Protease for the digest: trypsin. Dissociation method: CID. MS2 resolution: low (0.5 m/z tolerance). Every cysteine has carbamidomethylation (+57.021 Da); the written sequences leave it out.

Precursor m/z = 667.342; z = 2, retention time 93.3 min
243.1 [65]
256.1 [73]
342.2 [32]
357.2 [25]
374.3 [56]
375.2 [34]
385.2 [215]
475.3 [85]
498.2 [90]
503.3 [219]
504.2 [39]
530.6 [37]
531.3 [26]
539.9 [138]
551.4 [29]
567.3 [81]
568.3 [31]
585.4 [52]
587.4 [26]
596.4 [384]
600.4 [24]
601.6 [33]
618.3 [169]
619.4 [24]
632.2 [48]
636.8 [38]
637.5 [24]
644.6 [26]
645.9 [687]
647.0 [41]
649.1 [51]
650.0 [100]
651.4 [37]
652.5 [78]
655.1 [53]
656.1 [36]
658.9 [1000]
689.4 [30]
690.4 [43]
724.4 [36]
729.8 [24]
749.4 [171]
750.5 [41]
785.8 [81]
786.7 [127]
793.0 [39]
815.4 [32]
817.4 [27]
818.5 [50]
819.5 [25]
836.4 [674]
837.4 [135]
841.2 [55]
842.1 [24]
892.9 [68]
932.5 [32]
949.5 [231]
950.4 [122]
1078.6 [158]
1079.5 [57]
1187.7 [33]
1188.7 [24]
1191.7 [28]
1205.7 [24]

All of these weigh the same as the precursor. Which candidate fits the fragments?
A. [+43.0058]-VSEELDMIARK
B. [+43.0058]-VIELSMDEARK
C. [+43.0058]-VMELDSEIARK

The answer is B. Matched b and y ions stand at 6 for A, 17 for B and 6 for C.

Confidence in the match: 90%
Interpreted peaks:
mz,ion
374.3,y3
503.3,y4
618.3,y5
749.4,y6
836.4,y7
949.5,y8
475.3,y8^2
1078.6,y9
539.9,y9^2
1191.7,y10
596.4,y10^2
256.1,b2
385.2,b3
498.2,b4
585.4,b5
1187.7,b10
600.4,y5-18
818.5,y7-18
567.3,b5-18
504.2,y4 13C
568.3,b5-18 13C
619.4,y5 13C
750.5,y6 13C
837.4,y7 13C
950.4,y8 13C
1079.5,y9 13C
1188.7,b10 13C